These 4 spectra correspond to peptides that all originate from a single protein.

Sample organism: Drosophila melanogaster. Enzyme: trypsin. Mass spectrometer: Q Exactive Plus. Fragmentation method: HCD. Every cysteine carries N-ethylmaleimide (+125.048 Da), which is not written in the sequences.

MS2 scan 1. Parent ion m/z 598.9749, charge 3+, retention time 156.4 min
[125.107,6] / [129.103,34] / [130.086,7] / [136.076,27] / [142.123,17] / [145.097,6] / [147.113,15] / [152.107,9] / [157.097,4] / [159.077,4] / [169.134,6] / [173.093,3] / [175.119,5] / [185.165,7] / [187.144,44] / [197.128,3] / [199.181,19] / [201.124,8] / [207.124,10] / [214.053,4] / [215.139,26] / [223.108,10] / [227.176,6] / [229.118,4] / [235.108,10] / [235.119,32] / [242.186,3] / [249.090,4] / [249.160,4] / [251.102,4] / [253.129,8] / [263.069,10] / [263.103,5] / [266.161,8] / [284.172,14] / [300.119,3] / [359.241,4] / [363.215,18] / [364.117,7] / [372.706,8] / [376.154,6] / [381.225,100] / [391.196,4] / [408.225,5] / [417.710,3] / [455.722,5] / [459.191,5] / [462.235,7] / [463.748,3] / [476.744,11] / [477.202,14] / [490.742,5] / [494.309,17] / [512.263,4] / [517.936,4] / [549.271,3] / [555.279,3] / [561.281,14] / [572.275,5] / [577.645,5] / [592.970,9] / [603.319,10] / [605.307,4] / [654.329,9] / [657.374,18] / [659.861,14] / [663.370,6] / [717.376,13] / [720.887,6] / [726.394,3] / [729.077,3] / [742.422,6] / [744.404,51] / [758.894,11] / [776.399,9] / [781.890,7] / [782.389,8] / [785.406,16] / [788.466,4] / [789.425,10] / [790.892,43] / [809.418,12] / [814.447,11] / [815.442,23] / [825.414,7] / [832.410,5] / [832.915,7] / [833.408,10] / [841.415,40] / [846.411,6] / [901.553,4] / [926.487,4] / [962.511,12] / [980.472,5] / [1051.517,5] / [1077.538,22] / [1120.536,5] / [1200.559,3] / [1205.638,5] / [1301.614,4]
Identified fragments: {"y1 +K": 147.113, "y2 +H": 284.172, "y3 +P": 381.225, "y4 +L": 494.309, "y5 +Y": 657.374, "y6 +S": 744.404, "y6^2": 372.706, "y7 +A": 815.442, "y7^2": 408.225, "y8 +F": 962.511, "y9 +D": 1077.538, "y10 +K": 1205.638, "y10^2": 603.319, "y11^2 +L": 659.861, "y12^2 +D": 717.376, "y13^2 +M(ox)": 790.892, "y14^2 +T": 841.415, "y14^3": 561.281, "b2 +LT": 215.139, "b4 +M(ox)D": 477.202, "b7 +LKD": 833.408, "b8 +F": 980.472, "b8^2": 490.742, "b9 +A": 1051.517, "b11 +SY": 1301.614, "y1-H2O": 129.103, "y1-NH3": 130.086, "y2-H2O": 266.161, "y3-H2O": 363.215, "y6-H2O": 726.394, "y13-CH4SO^2": 758.894, "y13-H2O^2": 781.890, "y14-CH4SO^2": 809.418, "y14-H2O^2": 832.410, "b2-H2O": 197.128, "b4-H2O": 459.191, "b5-H2O": 572.275, "b10-H2O": 1120.536, "a2": 187.144, "precursor-CH4SO^3": 577.645, "precursor-H2O^3": 592.970, "internal AS": 159.077, "internal DL-CO": 201.124, "internal PH-CO": 207.124, "internal SY-CO": 223.108, "internal DL": 229.118, "internal DF-CO": 235.108, "internal PH": 235.119, "internal LK": 242.186, "internal TM(ox)": 249.090, "internal SY": 251.102, "internal M(ox)D": 263.069, "internal DF": 263.103, "internal TM(ox)D": 364.117, "internal M(ox)DL": 376.154, "internal KDF": 391.196, "internal KDFA": 462.235, "imm(Y)": 136.076, "y13-H2O^2 13C": 782.389, "y14-H2O^2 13C": 832.915}
Likeliest peptide: LTM(ox)DLKDFASYLPHK 99%

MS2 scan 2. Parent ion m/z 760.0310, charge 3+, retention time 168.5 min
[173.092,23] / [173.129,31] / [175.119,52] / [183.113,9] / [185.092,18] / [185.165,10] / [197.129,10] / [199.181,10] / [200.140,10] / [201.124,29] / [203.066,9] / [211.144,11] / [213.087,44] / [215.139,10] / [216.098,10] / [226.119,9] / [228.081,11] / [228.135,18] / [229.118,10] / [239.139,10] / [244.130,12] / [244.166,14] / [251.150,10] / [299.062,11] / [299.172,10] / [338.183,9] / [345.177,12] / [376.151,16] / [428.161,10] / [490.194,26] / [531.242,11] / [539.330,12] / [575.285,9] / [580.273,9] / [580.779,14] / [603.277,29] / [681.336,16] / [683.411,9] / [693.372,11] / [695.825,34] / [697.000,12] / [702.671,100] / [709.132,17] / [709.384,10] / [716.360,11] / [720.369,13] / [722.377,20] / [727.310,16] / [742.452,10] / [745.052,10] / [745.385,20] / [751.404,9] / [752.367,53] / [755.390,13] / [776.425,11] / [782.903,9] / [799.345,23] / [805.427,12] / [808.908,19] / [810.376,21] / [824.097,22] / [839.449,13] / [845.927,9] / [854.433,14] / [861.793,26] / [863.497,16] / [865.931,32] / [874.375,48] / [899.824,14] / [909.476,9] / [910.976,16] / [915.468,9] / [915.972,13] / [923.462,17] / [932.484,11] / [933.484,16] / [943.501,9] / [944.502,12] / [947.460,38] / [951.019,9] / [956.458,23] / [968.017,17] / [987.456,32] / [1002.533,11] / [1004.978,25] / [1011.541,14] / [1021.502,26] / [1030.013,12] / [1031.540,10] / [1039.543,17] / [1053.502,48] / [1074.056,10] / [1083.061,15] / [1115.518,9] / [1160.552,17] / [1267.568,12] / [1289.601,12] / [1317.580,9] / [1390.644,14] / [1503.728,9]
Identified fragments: {"y6": 755.390, "y9 +GGS": 956.458, "y11 +GF": 1160.552, "y11^2": 580.779, "y12 +E": 1289.601, "y13 +T": 1390.644, "y13^2": 695.825, "y14 +L": 1503.728, "y14^2": 752.367, "y15^2 +I": 808.908, "y16^2 +N": 865.931, "y17^2 +Y": 947.460, "y18^2 +D": 1004.978, "y19^2 +P": 1053.502, "y19^3": 702.671, "b2 +TA": 173.092, "y14-CH4SO^2": 720.369, "y17-CH4SO^2": 915.468, "y19-CH4SO^2": 1021.502, "internal PDY": 376.151, "internal PDYN": 490.194, "internal PDYNI": 603.277, "internal PDYNIL": 716.360, "y17-CH4SO^2 13C": 915.972}
Likeliest peptide: TAPDYNILTEGFGGSSFAM(ox)RK 99%

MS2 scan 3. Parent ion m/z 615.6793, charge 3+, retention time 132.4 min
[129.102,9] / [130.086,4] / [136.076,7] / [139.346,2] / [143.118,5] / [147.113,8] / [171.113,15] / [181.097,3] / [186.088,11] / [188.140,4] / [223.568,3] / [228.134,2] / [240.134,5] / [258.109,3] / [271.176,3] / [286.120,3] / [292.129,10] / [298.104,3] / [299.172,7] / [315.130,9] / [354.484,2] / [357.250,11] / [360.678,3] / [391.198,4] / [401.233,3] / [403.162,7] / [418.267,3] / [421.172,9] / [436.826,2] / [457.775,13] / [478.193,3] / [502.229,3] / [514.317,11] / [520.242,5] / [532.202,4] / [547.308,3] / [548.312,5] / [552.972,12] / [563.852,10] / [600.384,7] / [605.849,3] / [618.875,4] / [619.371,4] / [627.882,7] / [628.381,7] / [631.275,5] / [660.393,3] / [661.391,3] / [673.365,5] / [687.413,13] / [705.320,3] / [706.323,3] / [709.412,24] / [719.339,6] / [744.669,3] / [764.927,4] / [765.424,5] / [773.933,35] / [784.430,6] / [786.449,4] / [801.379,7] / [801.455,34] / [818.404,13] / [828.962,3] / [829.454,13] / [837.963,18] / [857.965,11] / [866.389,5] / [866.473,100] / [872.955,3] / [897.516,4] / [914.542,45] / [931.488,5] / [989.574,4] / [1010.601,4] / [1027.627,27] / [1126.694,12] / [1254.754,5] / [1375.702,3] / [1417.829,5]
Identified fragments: {"y1 +K": 147.113, "y3 +PL": 357.250, "y5 +SR": 600.384, "y6 +S": 687.413, "y7 +N": 801.455, "y7^2": 401.233, "y8 +L": 914.542, "y8^2": 457.775, "y9 +I": 1027.627, "y9^2": 514.317, "y10 +V": 1126.694, "y10^2": 563.852, "y11 +Q": 1254.754, "y11^2": 627.882, "y12 +Y": 1417.829, "y12^2": 709.412, "y13^2 +E": 773.933, "y14^2 +Q": 837.963, "y15^2 +G": 866.473, "b2 +IG": 171.113, "b3 +Q": 299.172, "b6 +EYQ": 719.339, "b7 +V": 818.404, "b8 +I": 931.488, "y1-H2O": 129.102, "y1-NH3": 130.086, "y7-NH3": 784.430, "y8-NH3": 897.516, "y9-NH3": 1010.601, "y11-H2O^2": 618.875, "y11-NH3^2": 619.371, "y13-H2O^2": 764.927, "y13-NH3^2": 765.424, "y14-H2O^2": 828.962, "y14-NH3^2": 829.454, "y15-NH3^2": 857.965, "b7-NH3": 801.379, "a2": 143.118, "a3": 271.176, "internal GQ": 186.088, "internal QV": 228.134, "internal QE": 258.109, "internal YQ": 292.129, "internal GQE": 315.130, "internal YQV": 391.198, "internal QEY-H2O": 403.162, "internal QEY": 421.172, "internal GQEY": 478.193, "internal EYQV": 520.242, "imm(Y)": 136.076, "y11^2 13C": 628.381}
Likeliest peptide: IGQEYQVILNSSRPLK 99%

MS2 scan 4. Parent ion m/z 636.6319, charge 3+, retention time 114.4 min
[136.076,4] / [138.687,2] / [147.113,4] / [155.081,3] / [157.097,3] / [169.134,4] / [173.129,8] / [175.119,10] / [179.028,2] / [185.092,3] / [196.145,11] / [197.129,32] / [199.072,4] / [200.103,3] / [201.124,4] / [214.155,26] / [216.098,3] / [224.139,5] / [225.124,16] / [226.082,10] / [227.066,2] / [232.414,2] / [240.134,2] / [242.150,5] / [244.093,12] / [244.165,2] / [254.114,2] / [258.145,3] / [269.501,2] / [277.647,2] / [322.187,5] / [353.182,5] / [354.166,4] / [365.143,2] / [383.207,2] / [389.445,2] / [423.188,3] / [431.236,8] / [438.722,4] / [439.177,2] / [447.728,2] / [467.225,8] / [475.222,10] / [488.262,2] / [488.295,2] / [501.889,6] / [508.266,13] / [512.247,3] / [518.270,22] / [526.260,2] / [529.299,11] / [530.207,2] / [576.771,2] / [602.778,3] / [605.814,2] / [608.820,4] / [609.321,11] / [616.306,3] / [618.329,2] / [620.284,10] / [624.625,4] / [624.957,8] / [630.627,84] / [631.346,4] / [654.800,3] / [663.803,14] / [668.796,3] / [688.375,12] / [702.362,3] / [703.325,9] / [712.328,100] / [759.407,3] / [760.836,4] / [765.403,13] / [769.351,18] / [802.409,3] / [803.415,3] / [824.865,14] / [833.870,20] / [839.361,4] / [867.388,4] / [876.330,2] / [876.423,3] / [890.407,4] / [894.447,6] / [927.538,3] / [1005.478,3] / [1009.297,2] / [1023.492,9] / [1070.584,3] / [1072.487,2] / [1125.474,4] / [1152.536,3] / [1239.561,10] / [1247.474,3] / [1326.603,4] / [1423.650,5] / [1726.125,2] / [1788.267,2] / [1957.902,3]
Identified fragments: {"y1 +R": 175.119, "y2 +F": 322.187, "y3 +W": 508.266, "y5 +KE": 765.403, "y5^2": 383.207, "y6 +E": 894.447, "y6^2": 447.728, "y7 +E": 1023.492, "y7^2": 512.247, "y8 +E": 1152.536, "y8^2": 576.771, "y9 +S": 1239.561, "y9^2": 620.284, "y10 +S": 1326.603, "y10^2": 663.803, "y11 +P": 1423.650, "y11^2": 712.328, "y12^2 +N": 769.351, "y13^2 +E": 833.870, "y14^2 +I": 890.407, "b2 +QI": 242.150, "b14^2": 867.388, "y6-H2O^2": 438.722, "y7-H2O": 1005.478, "y10-H2O^2": 654.800, "y11-H2O^2": 703.325, "y12-NH3^2": 760.836, "y13-H2O^2": 824.865, "b2-H2O": 224.139, "b2-NH3": 225.124, "b3-H2O": 353.182, "b3-NH3": 354.166, "b4-H2O": 467.225, "b10-H2O": 1125.474, "a2": 214.155, "precursor-H2O^3": 630.627, "internal PS-CO": 157.097, "internal PS": 185.092, "internal EN-CO": 216.098, "internal EN-H2O": 226.082, "internal EK-H2O": 240.134, "internal EN": 244.093, "internal EK": 258.145, "internal PSSEE": 530.207}
Likeliest peptide: QIENPSSEEEKEWFR 99%

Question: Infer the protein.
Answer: TEP1-F (Tep4, M9PDR0).

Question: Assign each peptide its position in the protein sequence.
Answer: LTMDLKDFASYLPHK (325-339), QIENPSSEEEKEWFR (502-516), IGQEYQVILNSSRPLK (530-545), TAPDYNILTEGFGGSSFAMRK (705-725).

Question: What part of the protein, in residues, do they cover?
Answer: 67 of 1498 residues (4%).